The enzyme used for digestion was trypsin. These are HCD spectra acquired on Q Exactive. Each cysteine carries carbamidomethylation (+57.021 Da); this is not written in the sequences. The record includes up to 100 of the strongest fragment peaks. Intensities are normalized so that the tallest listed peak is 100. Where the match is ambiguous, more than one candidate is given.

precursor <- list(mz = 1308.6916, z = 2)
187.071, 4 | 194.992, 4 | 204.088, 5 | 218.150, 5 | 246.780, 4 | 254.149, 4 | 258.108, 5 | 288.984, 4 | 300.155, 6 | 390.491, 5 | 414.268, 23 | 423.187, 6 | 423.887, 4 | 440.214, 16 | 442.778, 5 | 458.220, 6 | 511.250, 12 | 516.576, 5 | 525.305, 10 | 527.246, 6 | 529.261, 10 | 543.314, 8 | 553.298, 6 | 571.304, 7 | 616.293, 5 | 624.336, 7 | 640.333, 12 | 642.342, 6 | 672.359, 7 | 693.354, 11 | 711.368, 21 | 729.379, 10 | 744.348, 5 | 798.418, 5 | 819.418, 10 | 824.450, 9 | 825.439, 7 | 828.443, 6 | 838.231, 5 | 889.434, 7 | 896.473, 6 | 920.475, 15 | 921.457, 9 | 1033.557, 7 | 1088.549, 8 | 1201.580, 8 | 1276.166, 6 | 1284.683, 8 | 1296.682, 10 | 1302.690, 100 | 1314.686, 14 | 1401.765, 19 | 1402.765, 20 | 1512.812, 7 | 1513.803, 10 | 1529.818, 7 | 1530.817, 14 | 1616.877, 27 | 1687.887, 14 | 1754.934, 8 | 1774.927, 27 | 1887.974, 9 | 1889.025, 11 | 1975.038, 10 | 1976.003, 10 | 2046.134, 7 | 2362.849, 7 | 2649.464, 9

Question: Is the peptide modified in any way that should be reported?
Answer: No, none.

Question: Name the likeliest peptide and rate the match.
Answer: LSAGELASLSASQVPTALTFEEPVAK (0.99)

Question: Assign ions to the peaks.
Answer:
y12: 1302.690
y15: 1616.877
y17: 1774.927
y4: 414.268
b8-H2O: 711.368
y13+i: 1402.765
y13: 1401.765
b5-H2O: 440.214
y8: 920.475
b14: 1314.686
y16: 1687.887
y7: 819.418
y5-H2O: 525.305
b16+i: 1513.803
b8: 729.379
y19: 1975.038
b14-H2O: 1296.682
b9-H2O: 824.450
y18: 1887.974
y12-H2O: 1284.683
y5: 543.314
y9: 1033.557
b7-H2O: 624.336
b6: 571.304
y14: 1529.818
b16: 1512.812
y6: 672.359
b7: 642.342
int. GEL: 300.155
b6-H2O: 553.298
b5: 458.220
int. AGE: 258.108
y2: 218.150
b3-H2O: 254.149
int. GE: 187.071

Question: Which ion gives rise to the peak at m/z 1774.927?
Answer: m/z 1774.927 represents y17, namely the last 17 residues (SASQVPTALTFEEPVAK), charge 1+.

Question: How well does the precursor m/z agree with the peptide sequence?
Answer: Error in ppm: -0.3 (calculated m/z 1308.6920).

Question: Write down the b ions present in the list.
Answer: b5, b6, b7, b8, b14 and b16.

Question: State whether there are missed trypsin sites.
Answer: None.